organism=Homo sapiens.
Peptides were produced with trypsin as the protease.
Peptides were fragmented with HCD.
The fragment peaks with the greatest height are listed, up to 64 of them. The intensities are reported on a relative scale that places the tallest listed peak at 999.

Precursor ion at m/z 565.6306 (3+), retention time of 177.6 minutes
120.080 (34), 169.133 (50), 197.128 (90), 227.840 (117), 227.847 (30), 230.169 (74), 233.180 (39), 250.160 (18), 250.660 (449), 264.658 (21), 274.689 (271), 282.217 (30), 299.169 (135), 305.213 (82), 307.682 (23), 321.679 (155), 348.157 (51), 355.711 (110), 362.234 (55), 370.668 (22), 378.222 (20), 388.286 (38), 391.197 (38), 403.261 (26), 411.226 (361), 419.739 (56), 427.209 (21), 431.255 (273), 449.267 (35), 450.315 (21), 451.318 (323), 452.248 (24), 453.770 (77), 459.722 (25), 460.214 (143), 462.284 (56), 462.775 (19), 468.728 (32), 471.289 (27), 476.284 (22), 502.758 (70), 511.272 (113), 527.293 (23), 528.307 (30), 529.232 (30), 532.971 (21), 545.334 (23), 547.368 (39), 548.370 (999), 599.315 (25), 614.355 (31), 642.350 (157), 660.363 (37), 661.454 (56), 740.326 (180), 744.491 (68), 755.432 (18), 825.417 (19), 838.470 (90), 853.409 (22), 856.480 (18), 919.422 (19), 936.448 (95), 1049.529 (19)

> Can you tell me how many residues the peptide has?
A total of 9 residues.

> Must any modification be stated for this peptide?
Yes, list a TMTpro tag on the N-terminus, phosphorylation on S2, phosphorylation on T6 and a TMTpro tag on K9.

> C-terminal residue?
Lysine, K.

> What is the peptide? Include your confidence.
[+304.2071]-GS[+79.9663]PNLT[+79.9663]LPK[+304.2071]
Confidence: almost certain

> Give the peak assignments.
274.689 = y2^2, 305.213 = whole tag, 362.234 = b1, 431.255 = b2-H3PO4, 451.318 = y1, 528.307 = b3-H3PO4, 529.232 = b2, 532.971 = prec-H3PO4^3, 548.370 = y2, 642.350 = b4-H3PO4, 661.454 = y3, 740.326 = b4, 744.491 = y4-H3PO4, 755.432 = b5-H3PO4, 825.417 = a5, 853.409 = b5, 936.448 = b6-H3PO4, 1049.529 = b7-H3PO4

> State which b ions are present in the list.
b1, b2, b4 and b5.

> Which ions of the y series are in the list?
y1, y2 and y3.

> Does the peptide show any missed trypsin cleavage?
None present.